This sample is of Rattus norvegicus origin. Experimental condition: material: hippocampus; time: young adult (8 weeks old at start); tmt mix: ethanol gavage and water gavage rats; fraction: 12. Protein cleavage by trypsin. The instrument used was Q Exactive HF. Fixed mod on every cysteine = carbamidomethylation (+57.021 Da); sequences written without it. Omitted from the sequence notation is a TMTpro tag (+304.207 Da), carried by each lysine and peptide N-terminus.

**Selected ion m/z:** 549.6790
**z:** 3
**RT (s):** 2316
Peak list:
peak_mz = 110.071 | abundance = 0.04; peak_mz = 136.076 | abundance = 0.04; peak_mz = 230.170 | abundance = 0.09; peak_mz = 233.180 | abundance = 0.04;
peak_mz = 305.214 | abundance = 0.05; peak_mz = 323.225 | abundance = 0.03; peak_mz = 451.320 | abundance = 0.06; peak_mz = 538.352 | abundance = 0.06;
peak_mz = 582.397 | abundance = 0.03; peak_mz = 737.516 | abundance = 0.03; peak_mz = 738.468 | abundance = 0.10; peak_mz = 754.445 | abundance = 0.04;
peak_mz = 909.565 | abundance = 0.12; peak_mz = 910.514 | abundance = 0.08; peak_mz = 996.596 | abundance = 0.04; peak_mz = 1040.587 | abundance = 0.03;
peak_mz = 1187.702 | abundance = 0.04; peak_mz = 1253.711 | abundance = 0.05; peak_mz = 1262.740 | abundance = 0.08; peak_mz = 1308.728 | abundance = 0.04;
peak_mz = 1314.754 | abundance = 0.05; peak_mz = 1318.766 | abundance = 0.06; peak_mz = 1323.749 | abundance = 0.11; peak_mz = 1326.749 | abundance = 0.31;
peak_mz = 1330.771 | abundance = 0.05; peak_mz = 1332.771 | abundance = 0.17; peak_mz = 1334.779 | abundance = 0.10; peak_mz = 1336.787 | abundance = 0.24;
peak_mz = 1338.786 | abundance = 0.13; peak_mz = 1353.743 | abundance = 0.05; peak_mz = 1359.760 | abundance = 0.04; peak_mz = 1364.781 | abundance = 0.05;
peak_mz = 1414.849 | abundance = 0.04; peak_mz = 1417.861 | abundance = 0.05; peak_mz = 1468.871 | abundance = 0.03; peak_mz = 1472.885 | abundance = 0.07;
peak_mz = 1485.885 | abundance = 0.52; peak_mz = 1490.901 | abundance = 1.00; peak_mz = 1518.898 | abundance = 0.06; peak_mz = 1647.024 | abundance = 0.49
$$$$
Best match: KGDSLSK, good, 90%
Modified residues: only the fixed ones | Elemental formula: C54[13C]21H130N12[15N]6O21 | Calculated mass: 1646.0185 Da | Precursor error: -2.0 ppm | Explained intensity: 22% | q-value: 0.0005 | Organism: Rattus norvegicus | Precursor neutral mass: 1646.015 Da | Residues the ladder does not order: G2-D3
Assigned peaks: y(1) (451.320), y(2) (538.352), y(4) (738.468), y(6) (910.514), b(1) (737.516), b(3) (909.565), b(4) (996.596), prec (1647.024), whole tag (305.214)